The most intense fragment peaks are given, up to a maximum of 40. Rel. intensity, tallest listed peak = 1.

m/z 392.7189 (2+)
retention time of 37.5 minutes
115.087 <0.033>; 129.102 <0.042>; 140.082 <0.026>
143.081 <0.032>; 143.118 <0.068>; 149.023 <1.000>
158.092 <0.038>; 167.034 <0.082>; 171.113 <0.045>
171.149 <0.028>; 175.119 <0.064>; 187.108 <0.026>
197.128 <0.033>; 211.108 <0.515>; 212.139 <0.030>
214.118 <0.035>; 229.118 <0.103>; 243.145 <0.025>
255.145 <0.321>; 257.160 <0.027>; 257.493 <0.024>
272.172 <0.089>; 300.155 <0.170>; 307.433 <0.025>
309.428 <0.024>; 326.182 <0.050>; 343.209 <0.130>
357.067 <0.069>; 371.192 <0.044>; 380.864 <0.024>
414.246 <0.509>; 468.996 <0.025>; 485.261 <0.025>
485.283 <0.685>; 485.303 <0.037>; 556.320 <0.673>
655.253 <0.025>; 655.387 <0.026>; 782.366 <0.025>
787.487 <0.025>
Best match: [+42.0106]-SVAAAAPR
Chance of being right: 99%
Elemental formula: C33H57N11O11
Mass error: -0.8 ppm
Bonds covered: 7 of 7
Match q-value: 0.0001
Observed mass: 783.423 Da
Residues the ladder does not order: none
Ions assigned: 115.09 internal-AA-CO | 143.08 internal-AA | 143.12 internal-VA-CO | 158.09 y1-NH3 | 171.11 internal-VA | 175.12 y1 | 211.11 b2-H2O | 214.12 internal-AAA | 229.12 b2 | 243.15 y5^2 | 255.15 y2-NH3 | 272.17 y2 | 300.16 b3 | 326.18 y3-NH3 | 343.21 y3 | 371.19 b4 | 414.25 y4 | 485.28 y5 | 556.32 y6 | 655.39 y7

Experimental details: The sample was taken from Chlamydomonas reinhardtii. Sample conditions: material: soluble secretome of mating gametes; extract: SDS-PAGE gel slice, tryptic digest. The protein sample was treated with trypsin for digestion. Acquisition was done on Orbitrap Fusion.